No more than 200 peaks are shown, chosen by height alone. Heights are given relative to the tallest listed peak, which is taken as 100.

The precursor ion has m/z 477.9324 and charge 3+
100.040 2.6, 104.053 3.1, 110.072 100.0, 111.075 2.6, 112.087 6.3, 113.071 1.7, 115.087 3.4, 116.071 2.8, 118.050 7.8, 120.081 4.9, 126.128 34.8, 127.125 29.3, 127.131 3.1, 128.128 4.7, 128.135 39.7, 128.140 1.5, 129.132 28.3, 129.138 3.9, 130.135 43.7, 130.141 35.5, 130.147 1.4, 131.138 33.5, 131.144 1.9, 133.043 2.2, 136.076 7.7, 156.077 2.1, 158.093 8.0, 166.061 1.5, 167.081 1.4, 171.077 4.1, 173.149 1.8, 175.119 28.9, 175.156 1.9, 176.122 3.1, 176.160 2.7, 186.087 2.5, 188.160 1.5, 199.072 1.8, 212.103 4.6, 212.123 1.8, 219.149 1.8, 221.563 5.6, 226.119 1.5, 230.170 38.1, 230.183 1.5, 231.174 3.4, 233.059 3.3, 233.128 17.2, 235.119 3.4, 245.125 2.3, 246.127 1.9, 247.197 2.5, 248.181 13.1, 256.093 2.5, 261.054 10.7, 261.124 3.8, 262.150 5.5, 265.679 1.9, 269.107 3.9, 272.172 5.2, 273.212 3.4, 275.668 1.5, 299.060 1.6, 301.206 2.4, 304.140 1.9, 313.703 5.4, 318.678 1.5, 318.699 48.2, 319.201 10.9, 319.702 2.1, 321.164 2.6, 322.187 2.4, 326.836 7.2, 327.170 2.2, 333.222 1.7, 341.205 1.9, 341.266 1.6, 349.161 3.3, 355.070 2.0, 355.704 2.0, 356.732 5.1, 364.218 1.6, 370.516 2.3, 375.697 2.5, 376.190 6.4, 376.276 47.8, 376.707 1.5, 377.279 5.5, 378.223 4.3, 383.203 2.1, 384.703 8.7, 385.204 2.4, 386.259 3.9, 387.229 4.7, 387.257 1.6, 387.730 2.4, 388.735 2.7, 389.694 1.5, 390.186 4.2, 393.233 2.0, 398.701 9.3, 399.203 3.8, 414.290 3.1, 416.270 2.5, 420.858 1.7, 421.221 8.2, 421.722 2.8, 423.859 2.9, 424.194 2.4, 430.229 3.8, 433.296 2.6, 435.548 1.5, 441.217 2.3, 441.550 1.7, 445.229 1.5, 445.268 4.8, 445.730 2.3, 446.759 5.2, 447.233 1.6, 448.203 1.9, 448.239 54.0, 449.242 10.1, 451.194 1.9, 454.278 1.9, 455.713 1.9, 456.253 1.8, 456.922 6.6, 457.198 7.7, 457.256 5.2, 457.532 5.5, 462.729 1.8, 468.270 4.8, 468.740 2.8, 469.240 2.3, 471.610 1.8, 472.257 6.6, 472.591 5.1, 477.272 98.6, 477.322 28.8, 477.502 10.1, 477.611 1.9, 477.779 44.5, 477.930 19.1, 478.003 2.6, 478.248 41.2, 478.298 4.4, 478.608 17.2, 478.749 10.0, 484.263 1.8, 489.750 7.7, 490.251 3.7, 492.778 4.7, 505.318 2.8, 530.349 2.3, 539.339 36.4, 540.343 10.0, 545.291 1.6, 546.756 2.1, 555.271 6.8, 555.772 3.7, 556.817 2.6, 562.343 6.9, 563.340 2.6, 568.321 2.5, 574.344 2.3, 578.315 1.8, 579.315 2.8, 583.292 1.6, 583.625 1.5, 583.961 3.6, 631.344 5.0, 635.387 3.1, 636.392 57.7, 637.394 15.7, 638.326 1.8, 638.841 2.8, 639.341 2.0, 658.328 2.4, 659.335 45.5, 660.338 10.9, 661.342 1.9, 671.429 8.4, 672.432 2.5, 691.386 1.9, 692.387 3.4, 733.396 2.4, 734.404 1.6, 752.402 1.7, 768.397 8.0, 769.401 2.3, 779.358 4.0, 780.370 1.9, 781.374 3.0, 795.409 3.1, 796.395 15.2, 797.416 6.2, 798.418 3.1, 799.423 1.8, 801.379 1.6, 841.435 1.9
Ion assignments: immonium H = 110.072 | immonium H 13C = 111.075 | reporter = 126.128 | reporter = 127.125 | reporter = 127.131 | reporter = 128.128 | reporter = 128.135 | reporter = 128.140 | reporter = 129.132 | reporter = 129.138 | reporter = 130.135 | reporter = 130.141 | reporter = 130.147 | reporter = 131.138 | reporter = 131.144 | immonium Y = 136.076 | int PN = 212.103 | tag ion = 230.170 | tag ion 13C = 231.174 | int PY-CO = 233.128 | int HP = 235.119 | int PY = 261.124 | y3++ = 318.699 | y3++ 13C = 319.201 | y3++ 13C2 = 319.702 | int PNH = 349.161 | y1 = 376.276 | y1 13C = 377.279 | y4++ = 387.229 | y4++ 13C = 387.730 | b4-H2O++ = 389.694 | b4-NH3++ = 390.186 | b4++ = 398.701 | b4++ 13C = 399.203 | b1 = 448.239 | b1 13C = 449.242 | prec-NH3+++ = 472.257 | prec-NH3+++ 13C = 472.591 | prec+++ = 477.930 | y6-NH3++ = 484.263 | y6++ = 492.778 | y2 = 539.339 | y2 13C = 540.343 | b2 = 545.291 | a3 = 631.344 | y3 = 636.392 | y3 13C = 637.394 | b3 = 659.335 | b3 13C = 660.338 | b3 13C2 = 661.342 | a4 = 768.397 | a4 13C = 769.401 | b4 = 796.395
ID: (tmt)-W(diox)PNHPYK(tmt)
Certainty: 90%
Formula: C62[13C]8H100N14[15N]2O16 | Theoretical neutral mass: 1430.7712 Da | Bond coverage: 6 of 6 | From protein: Class I SAM-dependent methyltransferase (E8L03_13100, A0ABX6NHS8) | Protein positions: 227-233

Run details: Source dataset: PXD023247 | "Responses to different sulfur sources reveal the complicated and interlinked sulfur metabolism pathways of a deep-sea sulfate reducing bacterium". The sample was taken from Oceanidesulfovibrio marinus. The sample: run type: fraction series; strain: CS1; material: cells. Enzyme: trypsin. Acquisition: HCD on Q Exactive Plus.